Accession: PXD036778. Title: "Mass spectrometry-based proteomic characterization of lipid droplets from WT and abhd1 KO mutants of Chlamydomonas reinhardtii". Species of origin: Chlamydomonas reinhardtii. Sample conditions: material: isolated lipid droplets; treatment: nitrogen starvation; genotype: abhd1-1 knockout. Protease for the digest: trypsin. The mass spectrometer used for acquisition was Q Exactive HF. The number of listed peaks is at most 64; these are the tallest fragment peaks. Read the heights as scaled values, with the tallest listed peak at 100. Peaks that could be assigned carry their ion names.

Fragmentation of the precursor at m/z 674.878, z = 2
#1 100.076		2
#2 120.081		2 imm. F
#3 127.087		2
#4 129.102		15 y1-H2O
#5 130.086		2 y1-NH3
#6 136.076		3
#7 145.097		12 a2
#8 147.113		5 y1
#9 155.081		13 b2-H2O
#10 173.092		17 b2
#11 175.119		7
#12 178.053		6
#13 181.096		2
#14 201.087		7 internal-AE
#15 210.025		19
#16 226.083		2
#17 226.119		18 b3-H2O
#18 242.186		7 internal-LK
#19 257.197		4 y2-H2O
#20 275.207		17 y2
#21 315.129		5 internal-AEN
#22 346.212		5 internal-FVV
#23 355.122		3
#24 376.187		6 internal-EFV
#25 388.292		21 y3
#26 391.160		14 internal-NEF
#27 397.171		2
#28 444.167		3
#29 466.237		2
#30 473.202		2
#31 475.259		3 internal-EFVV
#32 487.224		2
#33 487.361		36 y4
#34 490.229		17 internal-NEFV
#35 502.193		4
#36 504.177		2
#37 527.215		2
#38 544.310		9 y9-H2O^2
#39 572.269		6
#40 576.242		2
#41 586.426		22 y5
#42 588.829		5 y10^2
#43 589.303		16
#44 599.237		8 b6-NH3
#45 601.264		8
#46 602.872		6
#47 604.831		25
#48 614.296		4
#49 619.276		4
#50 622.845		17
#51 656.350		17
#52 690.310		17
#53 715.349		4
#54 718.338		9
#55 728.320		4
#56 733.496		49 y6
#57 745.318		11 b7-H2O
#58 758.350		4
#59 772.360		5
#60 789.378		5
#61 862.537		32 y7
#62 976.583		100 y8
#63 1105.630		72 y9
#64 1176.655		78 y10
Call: ATAENEFVVLKK 90%
Calculated monoisotopic mass: 1347.7398 Da | Observed mass: 1347.741 Da | Residues the ladder does not order: A1-T2